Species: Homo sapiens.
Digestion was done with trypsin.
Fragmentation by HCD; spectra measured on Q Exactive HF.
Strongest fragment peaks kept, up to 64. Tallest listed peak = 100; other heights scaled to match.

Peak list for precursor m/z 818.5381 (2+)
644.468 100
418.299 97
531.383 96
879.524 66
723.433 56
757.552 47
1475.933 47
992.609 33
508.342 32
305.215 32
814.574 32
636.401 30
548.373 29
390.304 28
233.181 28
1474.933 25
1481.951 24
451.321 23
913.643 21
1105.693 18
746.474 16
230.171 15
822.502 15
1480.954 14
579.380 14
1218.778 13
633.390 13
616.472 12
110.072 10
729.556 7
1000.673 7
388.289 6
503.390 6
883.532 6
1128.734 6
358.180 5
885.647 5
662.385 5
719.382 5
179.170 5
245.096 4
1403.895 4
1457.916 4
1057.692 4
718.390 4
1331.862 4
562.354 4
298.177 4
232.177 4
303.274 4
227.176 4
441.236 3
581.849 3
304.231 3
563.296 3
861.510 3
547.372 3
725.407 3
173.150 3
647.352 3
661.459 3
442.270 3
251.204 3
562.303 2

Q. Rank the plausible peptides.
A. (tmtpro)-LLLIGVSGAGK(tmtpro)
How sure: almost certain, 99%

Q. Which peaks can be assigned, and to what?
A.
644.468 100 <b3+>
418.299 97 <b1+>
531.383 96 <b2+>
879.524 66 <y7+>
723.433 56 <y5+>
757.552 47 <b4+>
1475.933 47 <unassigned>
992.609 33 <y8+>
508.342 32 <y2+>
305.215 32 <cleaved tag>
814.574 32 <b5+>
636.401 30 <y4+>
548.373 29 <unassigned>
390.304 28 <a1+>
233.181 28 <unassigned>
1474.933 25 <unassigned>
1481.951 24 <unassigned>
451.321 23 <y1+>
913.643 21 <b6+>
1105.693 18 <y9+>
746.474 16 <unassigned>
230.171 15 <unassigned>
822.502 15 <y6+>
1480.954 14 <unassigned>
579.380 14 <y3+>
1218.778 13 <y10+>
633.390 13 <unassigned>
616.472 12 <a3+>
110.072 10 <unassigned>
729.556 7 <a4+>
1000.673 7 <b7+>
388.289 6 <unassigned>
503.390 6 <a2+>
883.532 6 <unassigned>
1128.734 6 <b9+>
358.180 5 <unassigned>
885.647 5 <a6+>
662.385 5 <unassigned>
719.382 5 <unassigned>
179.170 5 <unassigned>
245.096 4 <unassigned>
1403.895 4 <unassigned>
1457.916 4 <unassigned>
1057.692 4 <b8+>
718.390 4 <unassigned>
1331.862 4 <unassigned>
562.354 4 <y3-NH3+>
298.177 4 <unassigned>
232.177 4 <unassigned>
303.274 4 <unassigned>
227.176 4 <internal LL>
441.236 3 <unassigned>
581.849 3 <unassigned>
304.231 3 <unassigned>
563.296 3 <unassigned>
861.510 3 <y7-H2O+>
547.372 3 <unassigned>
725.407 3 <unassigned>
173.150 3 <unassigned>
647.352 3 <unassigned>
661.459 3 <unassigned>
442.270 3 <unassigned>
251.204 3 <unassigned>
562.303 2 <unassigned>

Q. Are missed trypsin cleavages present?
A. No missed sites.